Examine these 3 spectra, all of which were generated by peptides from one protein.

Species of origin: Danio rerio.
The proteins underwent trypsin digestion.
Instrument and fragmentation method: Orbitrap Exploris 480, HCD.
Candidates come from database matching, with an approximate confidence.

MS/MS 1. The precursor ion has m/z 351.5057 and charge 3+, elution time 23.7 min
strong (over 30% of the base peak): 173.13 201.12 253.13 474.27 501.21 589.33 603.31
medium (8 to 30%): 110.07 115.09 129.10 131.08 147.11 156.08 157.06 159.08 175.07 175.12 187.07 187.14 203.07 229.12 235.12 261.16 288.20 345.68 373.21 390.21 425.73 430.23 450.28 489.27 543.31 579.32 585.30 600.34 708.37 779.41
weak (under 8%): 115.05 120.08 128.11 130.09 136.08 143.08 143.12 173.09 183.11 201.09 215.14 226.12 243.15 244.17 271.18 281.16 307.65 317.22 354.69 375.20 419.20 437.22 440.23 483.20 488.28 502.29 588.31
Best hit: SDAAEEFRK [very high, 99%]
Assignments: 147.11 y1 | 450.28 y3 | 579.32 y4 | 708.37 y5 | 354.69 y5++ | 779.41 y6 | 390.21 y6++ | 425.73 y7++ | 203.07 b2 | 129.10 y1-H2O | 130.09 y1-NH3 | 281.16 y4-H2O++ | 345.68 y5-H2O++ | 175.07 a2 | 120.08 imm F

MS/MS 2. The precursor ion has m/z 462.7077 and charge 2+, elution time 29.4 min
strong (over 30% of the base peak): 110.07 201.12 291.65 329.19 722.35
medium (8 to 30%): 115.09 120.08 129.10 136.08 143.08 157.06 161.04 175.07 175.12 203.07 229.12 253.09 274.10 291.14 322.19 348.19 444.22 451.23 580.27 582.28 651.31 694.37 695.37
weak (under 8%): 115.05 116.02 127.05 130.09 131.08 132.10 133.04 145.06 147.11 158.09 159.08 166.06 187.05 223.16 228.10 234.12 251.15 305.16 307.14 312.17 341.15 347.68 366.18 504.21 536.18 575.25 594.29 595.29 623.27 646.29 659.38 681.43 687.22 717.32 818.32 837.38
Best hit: SDAAEEFR [very high, 99%]
Assignments: 175.12 y1 | 322.19 y2 | 451.23 y3 | 580.27 y4 | 651.31 y5 | 722.35 y6 | 837.38 y7 | 203.07 b2 | 274.10 b3 | 158.09 y1-NH3 | 305.16 y2-NH3 | 175.07 a2 | 120.08 imm F

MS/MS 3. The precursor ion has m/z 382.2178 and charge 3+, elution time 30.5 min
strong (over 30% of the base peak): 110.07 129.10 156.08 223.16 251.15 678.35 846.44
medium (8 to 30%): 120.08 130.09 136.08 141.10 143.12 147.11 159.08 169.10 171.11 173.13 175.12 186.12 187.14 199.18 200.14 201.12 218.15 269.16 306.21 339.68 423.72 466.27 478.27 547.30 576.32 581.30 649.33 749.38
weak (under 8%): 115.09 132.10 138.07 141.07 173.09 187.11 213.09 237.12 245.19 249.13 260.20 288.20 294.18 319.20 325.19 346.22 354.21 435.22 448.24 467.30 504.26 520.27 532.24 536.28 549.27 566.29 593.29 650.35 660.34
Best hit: IGKPAPDFTAK [very high, 99%]
Assignments: 147.11 y1 | 218.15 y2 | 319.20 y3 | 466.27 y4 | 581.30 y5 | 678.35 y6 | 339.68 y6++ | 749.38 y7 | 846.44 y8 | 423.72 y8++ | 171.11 b2 | 467.30 b5 | 129.10 y1-H2O | 130.09 y1-NH3 | 200.14 y2-H2O | 201.12 y2-NH3 | 660.34 y6-H2O | 141.10 b3-H2O++ | 143.12 a2 | 354.21 internal GKPA | 532.24 internal PDFTA | 120.08 imm F

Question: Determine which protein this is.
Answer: Peroxiredoxin-1 isoform X1 (prdx1, A0AC58GT66).

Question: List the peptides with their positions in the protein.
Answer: IGKPAPDFTAK (8-18), SDAAEEFR (60-67), SDAAEEFRK (60-68).

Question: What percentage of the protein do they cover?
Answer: The peptides cover 20 of the 199 residues, i.e. 10%.